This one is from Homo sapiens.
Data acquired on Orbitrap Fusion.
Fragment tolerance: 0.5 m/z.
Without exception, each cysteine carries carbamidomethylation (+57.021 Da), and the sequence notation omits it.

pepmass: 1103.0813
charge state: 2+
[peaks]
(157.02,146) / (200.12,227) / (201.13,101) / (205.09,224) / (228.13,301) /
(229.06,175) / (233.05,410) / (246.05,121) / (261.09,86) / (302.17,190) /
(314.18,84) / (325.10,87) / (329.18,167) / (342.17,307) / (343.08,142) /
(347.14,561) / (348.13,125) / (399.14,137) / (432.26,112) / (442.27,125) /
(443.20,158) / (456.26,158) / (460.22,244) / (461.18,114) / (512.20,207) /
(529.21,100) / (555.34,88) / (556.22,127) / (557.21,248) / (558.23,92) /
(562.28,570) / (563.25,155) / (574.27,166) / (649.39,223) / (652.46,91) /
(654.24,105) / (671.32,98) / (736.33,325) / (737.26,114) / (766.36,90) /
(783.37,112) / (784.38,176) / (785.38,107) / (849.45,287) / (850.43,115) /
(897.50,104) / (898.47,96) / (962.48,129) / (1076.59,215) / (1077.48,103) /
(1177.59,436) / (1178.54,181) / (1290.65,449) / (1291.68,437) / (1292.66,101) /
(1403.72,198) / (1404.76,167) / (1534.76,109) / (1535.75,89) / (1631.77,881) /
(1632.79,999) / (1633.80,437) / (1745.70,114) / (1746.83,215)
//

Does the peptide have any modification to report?
Yes, the peptide is modified: a heavy SILAC label on K19.

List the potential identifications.
1. TMNLNPMILTNILSSPYFK(+8), 99%

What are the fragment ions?
205.09	a2+
233.05	b2+
302.17	y2+
329.18	b3-H2O+
347.14	b3+
432.26	a4+
442.27	b4-H2O+
443.20	b4-NH3+
460.22	b4+
556.22	b5-H2O+
557.21	b5-NH3+
558.23	b5-NH3+ M+1
562.28	y4+
563.25	y4+ M+1
574.27	b5+
649.39	y5+
654.24	b6-NH3+
671.32	b6+
736.33	y6+
737.26	y6+ M+1
784.38	b7-H2O+
849.45	y7+
850.43	y7+ M+1
897.50	b8-H2O+
962.48	y8+
1076.59	y9+
1077.48	y9+ M+1
1177.59	y10+
1178.54	y10+ M+1
1290.65	y11+
1291.68	y11+ M+1
1403.72	y12+
1404.76	y12+ M+1
1534.76	y13+
1535.75	y13+ M+1
1631.77	y14+
1632.79	y14+ M+1

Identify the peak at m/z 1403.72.
The peak at m/z 1403.72 is y12+: the last 12 residues (ILTNILSSPYFK), charge 1+.

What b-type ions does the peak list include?
b2, b3, b4, b5 and b6.

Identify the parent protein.
Pre-mRNA-splicing factor 38B (PRPF38B, Q5VTL8), residues 55 to 73.

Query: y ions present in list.
y2, y4, y5, y6, y7, y8, y9, y10, y11, y12, y13 and y14.